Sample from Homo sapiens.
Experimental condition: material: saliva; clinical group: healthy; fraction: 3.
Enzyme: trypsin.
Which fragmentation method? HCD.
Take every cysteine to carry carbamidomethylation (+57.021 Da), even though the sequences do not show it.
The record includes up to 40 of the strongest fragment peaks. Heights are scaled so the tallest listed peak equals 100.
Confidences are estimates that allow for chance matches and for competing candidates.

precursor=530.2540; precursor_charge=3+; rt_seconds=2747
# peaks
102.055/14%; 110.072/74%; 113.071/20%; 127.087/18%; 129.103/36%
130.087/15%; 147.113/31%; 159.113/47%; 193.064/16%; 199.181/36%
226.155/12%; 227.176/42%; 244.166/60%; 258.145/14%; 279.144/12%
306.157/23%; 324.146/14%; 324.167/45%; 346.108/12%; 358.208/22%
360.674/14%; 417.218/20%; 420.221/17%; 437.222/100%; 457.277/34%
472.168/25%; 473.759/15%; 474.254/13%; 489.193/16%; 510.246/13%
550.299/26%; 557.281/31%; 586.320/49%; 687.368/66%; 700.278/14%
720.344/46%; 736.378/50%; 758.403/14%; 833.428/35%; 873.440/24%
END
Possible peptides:
1. R[Deamidated]SEDLDNATEVNPK [80%]
2. RSEDLDN[Deamidated]ATEVNPK [20%]
Protein match: Sciellin (SCEL, O95171)
Protein's organism: Homo sapiens
Observed mass: 1587.740 Da
Annotation (first sequence): 147.113 (y1); 244.166 (y2); 358.208 (y3); 457.277 (y4); 586.320 (y5); 687.368 (y6); 758.403 (y7); 489.193 (b4); 129.103 (y1-H2O); 130.087 (y1-NH3); 226.155 (y2-H2O); 472.168 (b4-NH3); 700.278 (b6-NH3); 102.055 (imm E)